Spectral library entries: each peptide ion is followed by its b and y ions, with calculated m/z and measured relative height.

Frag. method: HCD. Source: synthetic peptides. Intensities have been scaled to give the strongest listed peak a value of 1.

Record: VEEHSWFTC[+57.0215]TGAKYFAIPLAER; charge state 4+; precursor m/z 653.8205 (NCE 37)
175.119  0.295 "y1"; 229.118  0.065 "b2"; 293.171  0.250 "y5^2"; 375.199  0.227 "y3"; 488.283  0.265 "y4"; 495.220  0.083 "b4"; 582.252  0.074 "b5"; 585.336  1.000 "y5"
698.420  0.032 "y6"; 768.331  0.059 "b6"; 848.875  0.038 "b14^2"; 915.400  0.059 "b7"; 1405.584  0.071 "b12"

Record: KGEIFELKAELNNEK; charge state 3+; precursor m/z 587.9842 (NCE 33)
147.113  0.251 "y1"; 186.124  0.054 "b2"; 276.155  0.095 "y2"; 288.163  0.009 "b5^2"; 309.166  0.005 "y5^2"; 315.166  0.110 "b3"; 352.684  0.010 "b6^2"; 390.198  0.278 "y3"
409.206  0.006 "y7^2"; 428.250  0.182 "b4"; 473.254  0.254 "y8^2"; 504.241  0.184 "y4"; 508.792  0.072 "b9^2"; 529.796  0.174 "y9^2"; 573.314  0.043 "b10^2"; 575.319  0.120 "b5"
594.317  0.030 "y10^2"; 617.325  0.235 "y5"; 629.856  0.023 "b11^2"; 667.851  0.107 "y11^2"; 686.877  0.022 "b12^2"; 704.361  0.239 "b6"; 724.393  0.064 "y12^2"; 743.899  0.022 "b13^2"
746.368  0.232 "y6"; 788.914  0.038 "y13^2"; 808.420  0.036 "b14^2"; 817.405  1.000 "y7"; 817.425  1.000 "y14^2"; 945.500  0.192 "y8"; 1016.578  0.005 "b9"; 1058.584  0.071 "y9"
1145.620  0.008 "b10"; 1187.627  0.037 "y10"; 1258.704  0.003 "b11"; 1334.695  0.030 "y11"

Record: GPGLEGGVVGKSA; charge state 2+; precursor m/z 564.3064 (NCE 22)
155.081  0.155 "b2"; 177.087  0.465 "y2"; 212.103  0.194 "b3"; 305.182  0.135 "y3"; 325.187  0.566 "b4"; 362.203  1.000 "y4"; 402.217  0.007 "y9^2"; 454.230  0.518 "b5"
458.759  0.010 "y10^2"; 461.272  0.437 "y5"; 476.267  0.139 "b11^2"; 487.269  0.051 "y11^2"; 519.783  0.815 "b12^2"; 535.796  0.217 "y12^2"; 560.340  0.085 "y6"; 568.273  0.057 "b7"
617.362  0.129 "y7"; 667.341  0.274 "b8"; 674.383  0.662 "y8"; 766.409  0.532 "b9"; 803.426  0.631 "y9"; 823.431  0.105 "b10"; 951.526  0.246 "b11"; 973.531  0.151 "y11"
1038.558  0.021 "b12"

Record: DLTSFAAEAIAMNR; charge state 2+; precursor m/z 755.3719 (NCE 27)
175.119  0.198 "y1"; 229.118  0.438 "b2"; 420.202  0.168 "y3"; 491.239  0.517 "y4"; 604.324  0.223 "y5"; 635.304  0.129 "b6"; 675.361  0.400 "y6"; 804.403  0.482 "y7"
875.440  1.000 "y8"; 946.477  0.889 "y9"; 1093.546  0.401 "y10"; 1180.578  0.410 "y11"; 1281.626  0.141 "y12"

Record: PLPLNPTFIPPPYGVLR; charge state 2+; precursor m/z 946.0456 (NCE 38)
175.119  0.049 "y1"; 211.144  0.411 "b2"; 288.203  0.012 "y2"; 308.197  0.086 "b3"; 387.271  0.005 "y3"; 421.281  0.045 "b4"; 444.293  0.018 "y4"; 449.761  0.031 "y8^2"
535.324  0.023 "b5"; 632.377  0.003 "b6"; 704.409  0.042 "y6"; 801.462  0.094 "y7"; 880.493  0.026 "b8"; 898.515  1.000 "y8"; 993.577  0.003 "b9"; 1011.599  0.143 "y9"
1158.667  0.081 "y10"; 1259.715  0.054 "y11"; 1356.767  0.404 "y12"; 1470.810  0.065 "y13"; 1583.894  0.015 "y14"; 1680.947  0.016 "y15"

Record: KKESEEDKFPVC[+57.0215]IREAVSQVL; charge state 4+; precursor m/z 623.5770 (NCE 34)
129.102  0.790 "b2^2"; 132.102  1.000 "y1"; 231.170  0.383 "y2"; 257.197  0.105 "b2"; 386.240  0.051 "b3"; 406.872  0.018 "b10^3"; 473.272  0.036 "b4"; 487.743  0.258 "b8^2"
561.277  0.602 "b9^2"; 602.314  0.053 "b5"; 609.804  0.073 "b10^2"; 625.980  0.045 "b15^3"; 649.660  0.423 "b16^3"; 659.338  0.109 "b11^2"; 673.679  0.097 "y17^3"; 682.682  0.358 "b17^3"
702.689  0.027 "y18^3"; 711.693  0.538 "b18^3"; 731.357  0.083 "b6"; 754.379  0.289 "b19^3"; 787.402  0.036 "b20^3"; 788.402  0.023 "y20^3"; 795.895  0.024 "b13^2"; 846.384  0.140 "b7"
938.467  0.046 "b15^2"; 973.986  0.098 "b16^2"; 974.479  0.221 "b8"; 1010.014  0.027 "y17^2"; 1023.520  0.111 "b17^2"; 1067.036  0.222 "b18^2"; 1121.547  0.118 "b9"; 1131.065  0.206 "b19^2"

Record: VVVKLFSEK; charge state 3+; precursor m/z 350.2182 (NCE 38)
147.113  0.656 "y1"; 199.144  0.170 "b2"; 276.155  0.314 "y2"; 363.187  1.000 "y3"; 376.221  0.051 "y6^2"; 510.256  0.710 "y4"; 623.340  0.585 "y5"; 751.435  0.259 "y6"
850.503  0.041 "y7"